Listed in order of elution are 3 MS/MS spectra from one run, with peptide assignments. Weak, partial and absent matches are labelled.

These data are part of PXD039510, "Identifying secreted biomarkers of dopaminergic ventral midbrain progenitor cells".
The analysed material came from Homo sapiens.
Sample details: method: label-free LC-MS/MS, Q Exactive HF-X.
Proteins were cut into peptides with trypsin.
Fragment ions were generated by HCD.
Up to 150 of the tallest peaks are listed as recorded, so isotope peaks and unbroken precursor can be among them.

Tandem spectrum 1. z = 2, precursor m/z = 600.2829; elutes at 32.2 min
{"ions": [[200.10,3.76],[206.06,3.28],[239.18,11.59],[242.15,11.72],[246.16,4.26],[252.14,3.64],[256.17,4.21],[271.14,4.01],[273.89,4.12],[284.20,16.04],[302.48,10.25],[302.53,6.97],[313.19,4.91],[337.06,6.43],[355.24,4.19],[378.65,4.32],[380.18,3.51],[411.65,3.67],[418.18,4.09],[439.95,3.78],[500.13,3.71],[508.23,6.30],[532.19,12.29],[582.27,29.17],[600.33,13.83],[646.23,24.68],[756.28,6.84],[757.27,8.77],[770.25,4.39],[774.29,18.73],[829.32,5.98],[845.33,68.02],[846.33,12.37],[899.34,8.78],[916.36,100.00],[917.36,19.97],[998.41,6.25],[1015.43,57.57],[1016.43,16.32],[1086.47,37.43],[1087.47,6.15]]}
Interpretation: IAVAAQNC[Cysteinyl]YK
Estimated probability: 0.90
Mass error: +3.2 ppm
Matched intensity: 78%
Cleavages seen: 7 of 9
Protein match: Triosephosphate isomerase (TPI1, P60174)
Protein positions: 60-69
Taxon: Homo sapiens
Neutral mass: 1198.551 Da
Peak annotations: 200.10 -> int AQ, 242.15 -> int AVA, 271.14 -> int AAQ, 284.20 -> b3, 313.19 -> int AVAA, 337.06 -> int NC[Cysteinyl], 355.24 -> b4, 500.13 -> int NC[Cysteinyl]Y, 508.23 -> y8²⁺, 532.19 -> y3, 646.23 -> y4, 757.27 -> y5-NH3, 774.29 -> y5, 845.33 -> y6, 846.33 -> y6 isotope, 899.34 -> y7-NH3, 916.36 -> y7, 917.36 -> y7 isotope, 998.41 -> y8-NH3, 1015.43 -> y8, 1016.43 -> y8 isotope, 1086.47 -> y9, 1087.47 -> y9 isotope

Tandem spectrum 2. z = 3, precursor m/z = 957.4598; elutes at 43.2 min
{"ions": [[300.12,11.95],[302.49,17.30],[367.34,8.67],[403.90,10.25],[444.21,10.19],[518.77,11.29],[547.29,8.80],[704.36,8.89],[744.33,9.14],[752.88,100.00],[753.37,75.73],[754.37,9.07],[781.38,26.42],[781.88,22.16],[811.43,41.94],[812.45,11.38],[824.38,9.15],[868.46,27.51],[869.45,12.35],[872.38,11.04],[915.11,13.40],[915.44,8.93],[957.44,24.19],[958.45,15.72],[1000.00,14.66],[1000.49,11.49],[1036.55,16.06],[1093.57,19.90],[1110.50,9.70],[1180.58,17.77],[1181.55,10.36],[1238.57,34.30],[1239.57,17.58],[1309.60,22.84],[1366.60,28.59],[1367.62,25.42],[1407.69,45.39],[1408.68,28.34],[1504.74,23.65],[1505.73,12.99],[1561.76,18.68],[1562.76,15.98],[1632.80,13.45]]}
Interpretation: GAP[Oxidation]GEKGEGGP[Oxidation]P[Oxidation]GVAGPP[Oxidation]GGSGPAGP[Oxidation]P[Oxidation]GPQGVK
Estimated probability: 0.15
Other contenders: GAP[Oxidation]GEKGEGGP[Oxidation]P[Oxidation]GVAGPP[Oxidation]GGSGPAGPP[Oxidation]GP[Oxidation]QGVK, 0.15
Neutral mass: 2869.358 Da
Peak annotations under the best match: 300.12 -> int P[Oxidation]GE, 518.77 -> y11²⁺, 547.29 -> y12²⁺, 752.88 -> y17²⁺, 753.37 -> y17²⁺ isotope, 781.38 -> y18²⁺, 781.88 -> y18²⁺ isotope, 811.43 -> y8, 868.46 -> y9, 1036.55 -> y11, 1093.57 -> y12, 1180.58 -> y13, 1238.57 -> b14, 1239.57 -> b14 isotope, 1309.60 -> b15, 1366.60 -> b16, 1367.62 -> b16 isotope, 1407.69 -> y16, 1408.68 -> y16 isotope, 1504.74 -> y17, 1561.76 -> y18, 1562.76 -> y18 isotope, 1632.80 -> y19

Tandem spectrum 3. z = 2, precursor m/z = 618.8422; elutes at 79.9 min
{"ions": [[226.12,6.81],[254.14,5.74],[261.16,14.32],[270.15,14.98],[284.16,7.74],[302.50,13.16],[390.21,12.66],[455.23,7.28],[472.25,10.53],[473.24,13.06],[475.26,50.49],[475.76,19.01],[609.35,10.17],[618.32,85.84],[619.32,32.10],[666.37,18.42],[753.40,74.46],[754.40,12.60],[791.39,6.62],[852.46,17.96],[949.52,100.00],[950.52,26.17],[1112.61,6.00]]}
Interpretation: STVPVSGPSHLR
Estimated probability: 0.90
Mass error: +6.2 ppm
Matched intensity: 62%
Cleavages seen: 5 of 11
Protein match: Putative hydrolase DDAH2 (DDAH2, O95865)
Protein positions: 162-173
Taxon: Homo sapiens
Neutral mass: 1235.670 Da
Peak annotations: 270.15 -> b3-H2O, 284.16 -> int PVS, 475.26 -> y9²⁺, 475.76 -> y9²⁺ isotope, 609.35 -> y5, 666.37 -> y6, 753.40 -> y7, 754.40 -> y7 isotope, 852.46 -> y8, 949.52 -> y9, 950.52 -> y9 isotope